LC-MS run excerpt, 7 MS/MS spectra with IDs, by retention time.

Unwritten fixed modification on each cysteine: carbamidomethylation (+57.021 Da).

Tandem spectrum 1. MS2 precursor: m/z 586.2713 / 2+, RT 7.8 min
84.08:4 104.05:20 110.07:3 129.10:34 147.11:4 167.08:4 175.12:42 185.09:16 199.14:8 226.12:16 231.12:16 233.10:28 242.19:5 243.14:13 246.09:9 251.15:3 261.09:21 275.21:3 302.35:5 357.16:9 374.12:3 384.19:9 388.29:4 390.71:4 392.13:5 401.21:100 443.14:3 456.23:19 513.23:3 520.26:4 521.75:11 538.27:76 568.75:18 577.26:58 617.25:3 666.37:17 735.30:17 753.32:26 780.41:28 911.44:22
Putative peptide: EMMNKHPER
Probability correct: 99%
PTMs: none
Annotation:
ion	m/z
y3	401.21
y4	538.27
precursor-H2O++	577.26
y1	175.12
y6	780.41
a2	233.10
b6-H2O	753.32
y7	911.44
b2	261.09
M immonium	104.05
y7++	456.23
y5	666.37
internal NK	243.14
y8++	521.75
internal MN	246.09
y3-NH3	384.19
b3	392.13
K-NH3 immonium	84.08
y6++	390.71
y4-H2O	520.26
y8-NH3++	513.23
H immonium	110.07
b3-H2O	374.12
b5-NH3	617.25

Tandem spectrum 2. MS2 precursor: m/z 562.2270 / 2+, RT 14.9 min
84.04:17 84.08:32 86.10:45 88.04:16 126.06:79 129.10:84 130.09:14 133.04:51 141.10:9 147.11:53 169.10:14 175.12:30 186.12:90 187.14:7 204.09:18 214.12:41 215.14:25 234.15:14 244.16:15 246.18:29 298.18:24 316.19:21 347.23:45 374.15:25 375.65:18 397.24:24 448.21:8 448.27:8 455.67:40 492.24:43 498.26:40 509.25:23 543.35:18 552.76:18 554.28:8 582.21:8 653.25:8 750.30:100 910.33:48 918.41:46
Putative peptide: NVCPACSCR
Probability correct: 99%
PTMs: only the fixed ones
Annotation:
ion	m/z
y6	750.30
a2	186.12
C(cam) immonium	133.04
y7	910.33
b2	214.12
y7++	455.67
y1	175.12
b3	374.15
y6++	375.65
y5	653.25
y4	582.21

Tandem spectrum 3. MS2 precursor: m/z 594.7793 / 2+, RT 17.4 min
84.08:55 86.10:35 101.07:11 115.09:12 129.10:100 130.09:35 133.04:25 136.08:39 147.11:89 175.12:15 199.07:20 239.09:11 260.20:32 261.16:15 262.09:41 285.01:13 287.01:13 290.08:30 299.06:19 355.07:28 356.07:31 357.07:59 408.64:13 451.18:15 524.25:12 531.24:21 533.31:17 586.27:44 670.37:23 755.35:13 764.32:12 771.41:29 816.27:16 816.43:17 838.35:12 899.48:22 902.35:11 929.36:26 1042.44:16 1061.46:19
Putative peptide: CEQTHCIIK
Probability correct: 99%
PTMs: only the fixed ones | Species: Homo sapiens
Annotation:
ion	m/z
y1-H2O	129.10
y1	147.11
K-NH3 immonium	84.08
precursor-NH3++	586.27
a2	262.09
L/I immonium	86.10
y1-NH3	130.09
y2	260.20
b2	290.08
y6	771.41
b7	929.36
a1	133.04
y5	670.37
y7	899.48
y4	533.31
b8	1042.44
b6	816.27
b6++	408.64
Q immonium	101.07

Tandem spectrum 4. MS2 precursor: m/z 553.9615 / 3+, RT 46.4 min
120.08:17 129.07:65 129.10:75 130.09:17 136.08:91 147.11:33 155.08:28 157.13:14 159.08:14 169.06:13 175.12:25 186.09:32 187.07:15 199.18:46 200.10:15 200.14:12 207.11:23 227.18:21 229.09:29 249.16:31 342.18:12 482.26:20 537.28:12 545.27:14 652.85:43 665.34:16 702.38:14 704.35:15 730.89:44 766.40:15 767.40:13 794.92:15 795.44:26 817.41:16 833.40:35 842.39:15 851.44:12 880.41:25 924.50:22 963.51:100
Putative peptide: AGAGVNNIPVKEYAEK
Probability correct: 99%
PTMs: none
Annotation:
ion	m/z
y8	963.51
Y immonium	136.08
y1-H2O	129.10
b2	129.07
y13++	730.89
y11++	652.85
y1	147.11
internal GAG	186.09
internal NN	229.09
y8++	482.26
y1-NH3	130.09
y14++	766.40
y15++	794.92
b3	200.10
y12++	702.38
y6	767.40
internal NNI	342.18

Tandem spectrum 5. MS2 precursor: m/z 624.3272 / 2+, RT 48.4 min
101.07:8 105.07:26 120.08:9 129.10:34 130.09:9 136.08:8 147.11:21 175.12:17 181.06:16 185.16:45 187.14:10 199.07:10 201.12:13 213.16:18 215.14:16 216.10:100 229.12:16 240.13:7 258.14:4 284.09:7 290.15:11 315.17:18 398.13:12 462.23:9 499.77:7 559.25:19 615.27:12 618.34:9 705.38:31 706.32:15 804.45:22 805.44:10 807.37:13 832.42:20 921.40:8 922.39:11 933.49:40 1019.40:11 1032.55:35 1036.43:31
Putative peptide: SQVEVSATDAIK
Probability correct: 99%
PTMs: none
Annotation:
ion	m/z
b2	216.10
y9	933.49
y10	1032.55
y1-H2O	129.10
y7	705.38
y8	804.45
y1	147.11
b3	315.17
internal VE	229.12
internal VE-CO	201.12
b2-NH3	199.07
y6	618.34
y1-NH3	130.09
Q immonium	101.07
internal VSA-H2O	240.13
internal VSA	258.14

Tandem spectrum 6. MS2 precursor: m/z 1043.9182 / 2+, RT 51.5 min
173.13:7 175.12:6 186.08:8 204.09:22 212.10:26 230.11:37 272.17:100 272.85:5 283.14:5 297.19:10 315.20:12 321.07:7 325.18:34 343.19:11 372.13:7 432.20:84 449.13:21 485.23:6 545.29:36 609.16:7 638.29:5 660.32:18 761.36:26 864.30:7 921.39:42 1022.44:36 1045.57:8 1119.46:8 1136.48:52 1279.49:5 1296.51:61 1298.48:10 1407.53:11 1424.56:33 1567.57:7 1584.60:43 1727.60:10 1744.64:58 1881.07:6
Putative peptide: AASICCQCNTCTDLCPR
Probability correct: 99%
PTMs: only the fixed ones
Annotation:
ion	m/z
y2	272.17
y3	432.20
y10	1296.51
y13	1744.64
y9	1136.48
y12	1584.60
y7	921.39
b3	230.11
y4	545.29
y8	1022.44
b4-H2O	325.18
y11	1424.56
b3-H2O	212.10
y6	761.36
internal CCQ	449.13
y5	660.32
a4	315.20
y11-NH3	1407.53
b4	343.19
y13-NH3	1727.60
y9-NH3	1119.46
internal CC	321.07
y13-NH3++	864.30
y12-NH3	1567.57
internal CCQC	609.16
y1	175.12
y10-NH3	1279.49

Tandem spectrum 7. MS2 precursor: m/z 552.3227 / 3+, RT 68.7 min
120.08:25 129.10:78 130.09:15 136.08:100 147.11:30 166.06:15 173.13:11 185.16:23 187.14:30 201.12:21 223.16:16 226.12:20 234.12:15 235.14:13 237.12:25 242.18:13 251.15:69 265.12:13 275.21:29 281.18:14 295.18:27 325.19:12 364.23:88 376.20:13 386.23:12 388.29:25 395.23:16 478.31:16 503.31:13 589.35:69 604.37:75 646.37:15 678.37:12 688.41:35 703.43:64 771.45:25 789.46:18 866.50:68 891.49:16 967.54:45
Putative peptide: IQVHPYKSILSELK
Probability correct: 90%
PTMs: none | Species: Homo sapiens
Annotation:
ion	m/z
Y immonium	136.08
y1-H2O	129.10
y5	589.35
b7	866.50
y1	147.11
y5++	295.18
y13++	771.45
y7	789.46
y7++	395.23
y1-NH3	130.09
y2-H2O	242.18
y7-H2O++	386.23

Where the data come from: Proteins were subjected to digestion with trypsin.